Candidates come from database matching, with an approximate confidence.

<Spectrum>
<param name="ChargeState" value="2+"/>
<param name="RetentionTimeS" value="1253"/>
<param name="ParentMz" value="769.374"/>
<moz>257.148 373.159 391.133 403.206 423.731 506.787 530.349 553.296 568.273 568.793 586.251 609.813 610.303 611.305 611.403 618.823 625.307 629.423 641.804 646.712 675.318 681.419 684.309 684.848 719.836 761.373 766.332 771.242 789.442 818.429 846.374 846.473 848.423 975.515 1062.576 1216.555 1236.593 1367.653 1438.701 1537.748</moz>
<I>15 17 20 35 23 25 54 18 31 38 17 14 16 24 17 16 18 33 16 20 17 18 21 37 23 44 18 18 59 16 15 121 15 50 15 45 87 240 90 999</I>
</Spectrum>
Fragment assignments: y5 = 530.349, y6 = 629.423, y7 = 789.442, y8 = 846.473, y8^2 = 423.731, y9 = 975.515, y10^2 = 568.273, y11 = 1236.593, y12 = 1367.653, y12^2 = 684.309, y13^2 = 719.836, b4 = 403.206, y12-H2O^2 = 675.318, int. TC(+57.02)E = 391.133
First choice: VAMTC(+57.02)EGC(+57.02)VGAVKR
Probability: 99%
Formula: C61H108N20O20S3
Calculated monoisotopic mass: 1536.7211 Da
Intensity explained: 34%
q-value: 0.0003

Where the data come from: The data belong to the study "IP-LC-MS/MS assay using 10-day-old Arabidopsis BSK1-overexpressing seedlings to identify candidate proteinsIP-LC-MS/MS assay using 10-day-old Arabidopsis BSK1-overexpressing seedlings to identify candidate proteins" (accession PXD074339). The biological source of the sample is Arabidopsis thaliana. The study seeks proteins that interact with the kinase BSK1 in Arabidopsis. Recorded for this sample: material: seedlings; time: 10 days; extract: anti-GFP immunoprecipitation. Proteolytic enzyme: trypsin. Fragment spectra were generated by CID and measured on timsTOF Pro.